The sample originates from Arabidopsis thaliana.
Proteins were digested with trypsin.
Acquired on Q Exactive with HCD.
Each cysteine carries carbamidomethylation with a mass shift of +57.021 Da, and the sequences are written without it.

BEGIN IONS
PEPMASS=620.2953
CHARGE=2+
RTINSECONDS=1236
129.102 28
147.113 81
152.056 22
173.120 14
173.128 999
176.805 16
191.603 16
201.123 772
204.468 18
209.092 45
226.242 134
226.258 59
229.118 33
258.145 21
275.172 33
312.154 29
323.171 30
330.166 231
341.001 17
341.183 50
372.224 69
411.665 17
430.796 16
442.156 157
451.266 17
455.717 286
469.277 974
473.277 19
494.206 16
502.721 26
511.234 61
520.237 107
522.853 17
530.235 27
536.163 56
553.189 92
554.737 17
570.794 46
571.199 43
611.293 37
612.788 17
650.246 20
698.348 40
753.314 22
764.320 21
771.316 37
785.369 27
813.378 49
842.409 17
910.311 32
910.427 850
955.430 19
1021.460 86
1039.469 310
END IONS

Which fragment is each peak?
147.113 -> y(1) +K, 275.172 -> y(2) +Q, 372.224 -> y(3) +P, 469.277 -> y(4) +P, 698.348 -> y(6) +ND, 813.378 -> y(7) +D, 910.427 -> y(8) +P, 455.717 -> y(8)++, 1039.469 -> y(9) +E, 520.237 -> y(9)++, 201.123 -> b(2) +TV, 330.166 -> b(3) +E, 771.316 -> b(7), 129.102 -> y(1)-H2O, 258.145 -> y(2)-NH3, 451.266 -> y(4)-H2O, 1021.460 -> y(9)-H2O, 511.234 -> y(9)-H2O++, 312.154 -> b(3)-H2O, 173.128 -> a(2), 611.293 -> precursor-H2O++, 229.118 -> int(VE), 323.171 -> int(PPQ), 442.156 -> int(PDND)

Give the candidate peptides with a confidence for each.
TVEPDNDPPQK
Posterior probability: 99%

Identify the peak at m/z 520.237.
mz=520.237; ion=y(9)++; description=the last 9 residues (EPDNDPPQK), charge 2+